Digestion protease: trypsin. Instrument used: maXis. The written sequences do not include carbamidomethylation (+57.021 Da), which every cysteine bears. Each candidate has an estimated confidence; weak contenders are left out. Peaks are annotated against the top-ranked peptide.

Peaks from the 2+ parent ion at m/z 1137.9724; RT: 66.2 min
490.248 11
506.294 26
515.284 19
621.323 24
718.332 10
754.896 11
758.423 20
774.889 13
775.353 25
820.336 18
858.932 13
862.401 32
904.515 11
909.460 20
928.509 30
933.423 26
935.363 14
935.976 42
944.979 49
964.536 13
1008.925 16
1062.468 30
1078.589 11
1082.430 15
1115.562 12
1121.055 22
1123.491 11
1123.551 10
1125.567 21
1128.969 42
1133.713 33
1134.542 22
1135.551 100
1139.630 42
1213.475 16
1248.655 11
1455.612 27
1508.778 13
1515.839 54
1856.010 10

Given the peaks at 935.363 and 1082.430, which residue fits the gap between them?
For a gap of 147.067, the match is phenylalanine (F), with residue mass 147.068.

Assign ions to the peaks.
y4 at 490.248, y6 at 718.332, y7 at 775.353, y8 at 862.401, y9 at 933.423, y10 at 1062.468, y13 at 1455.612, y18^2 at 1008.925, b7 at 820.336, b8 at 935.363, b9 at 1082.430, b10 at 1213.475, precursor-H2O^2 at 1128.969

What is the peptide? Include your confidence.
#1 EEADEFVDFMEASGNNLDDK	almost certain, 99%